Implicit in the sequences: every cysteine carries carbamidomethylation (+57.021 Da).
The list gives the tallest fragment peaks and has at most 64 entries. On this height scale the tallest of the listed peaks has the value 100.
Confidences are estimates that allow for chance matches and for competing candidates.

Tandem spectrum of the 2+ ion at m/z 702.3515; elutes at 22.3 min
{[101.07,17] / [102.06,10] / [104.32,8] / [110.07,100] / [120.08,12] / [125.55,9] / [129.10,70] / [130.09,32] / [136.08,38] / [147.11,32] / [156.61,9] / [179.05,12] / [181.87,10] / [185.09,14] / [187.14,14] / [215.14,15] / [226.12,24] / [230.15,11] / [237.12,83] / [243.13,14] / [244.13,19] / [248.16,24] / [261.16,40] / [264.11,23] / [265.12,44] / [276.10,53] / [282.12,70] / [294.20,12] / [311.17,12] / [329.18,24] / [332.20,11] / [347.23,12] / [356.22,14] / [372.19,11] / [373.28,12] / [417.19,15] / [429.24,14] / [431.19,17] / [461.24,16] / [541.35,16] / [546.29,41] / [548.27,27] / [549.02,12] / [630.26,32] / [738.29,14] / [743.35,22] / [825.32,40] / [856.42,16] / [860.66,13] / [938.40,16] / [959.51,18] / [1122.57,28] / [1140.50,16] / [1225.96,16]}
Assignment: SGHYNALLSAENK
Probability correct: 0.99
Elemental formula: C60H94N18O21 | Precursor error: +3.1 ppm | Bonds covered: 8 of 12 | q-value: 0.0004 | Measured neutral mass: 1402.688 Da | Order taken from the database: S1-H3, N5-A6, A10-E11
Marked peaks:
102.06: Imm-E
110.07: Imm-H
129.10: y1-H2O
130.09: y1-NH3
136.08: Imm-Y
147.11: y1
244.13: y2-NH3
261.16: y2
264.11: b3-H2O
282.12: b3
372.19: y3-H2O
461.24: y4
548.27: y5
630.26: b6
743.35: b7
856.42: b8
959.51: y9
1122.57: y10

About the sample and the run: The protease here was trypsin. Acquired with HCD fragmentation.